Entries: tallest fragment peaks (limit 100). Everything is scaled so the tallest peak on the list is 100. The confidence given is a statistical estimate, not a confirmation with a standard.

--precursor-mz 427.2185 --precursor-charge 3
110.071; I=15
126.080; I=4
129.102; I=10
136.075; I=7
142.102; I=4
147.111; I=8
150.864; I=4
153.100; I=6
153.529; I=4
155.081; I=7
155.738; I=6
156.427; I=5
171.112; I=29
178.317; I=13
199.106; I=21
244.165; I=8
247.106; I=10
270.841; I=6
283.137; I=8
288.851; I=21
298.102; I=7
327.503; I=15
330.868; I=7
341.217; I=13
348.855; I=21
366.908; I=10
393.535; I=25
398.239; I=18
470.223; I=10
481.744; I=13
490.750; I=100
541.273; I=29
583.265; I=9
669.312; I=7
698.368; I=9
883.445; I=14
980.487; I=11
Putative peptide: TPTPGQYHGPPK 99%
Mods: none
Chemical formula: C58H86N16O17
Precursor error: -1.6 ppm
Share of listed intensity explained: 69%
Bond coverage: 9 of 11
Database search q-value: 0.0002
Residues whose order the peaks leave open: G5-Q6, Y7-H8
Marked peaks: immonium H at 110.071; y1-H2O at 129.102; immonium Y at 136.075; y1 at 147.111; PG internal at 155.081; y3(2+) at 171.112; b2 at 199.106; y2 at 244.165; PGQ internal at 283.137; y9(3+) at 327.503; y3 at 341.217; y11(3+) at 393.535; y4 at 398.239; b9(2+) at 470.223; y9(2+) at 490.750; y10(2+) at 541.273; y6 at 698.368; y8 at 883.445; y9 at 980.487

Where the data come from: Species in the dataset: Yarrowia lipolytica and Rhodotorula toruloides. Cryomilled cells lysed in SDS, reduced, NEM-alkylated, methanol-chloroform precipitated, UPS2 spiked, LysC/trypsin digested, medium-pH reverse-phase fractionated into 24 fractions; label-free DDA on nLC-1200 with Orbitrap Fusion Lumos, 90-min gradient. Conditions of this sample: strain: IFO0880; material: cells; method: label-free data-dependent acquisition, Orbitrap Fusion Lumos. Enzyme used for proteolysis: trypsin. The fragments were produced by HCD.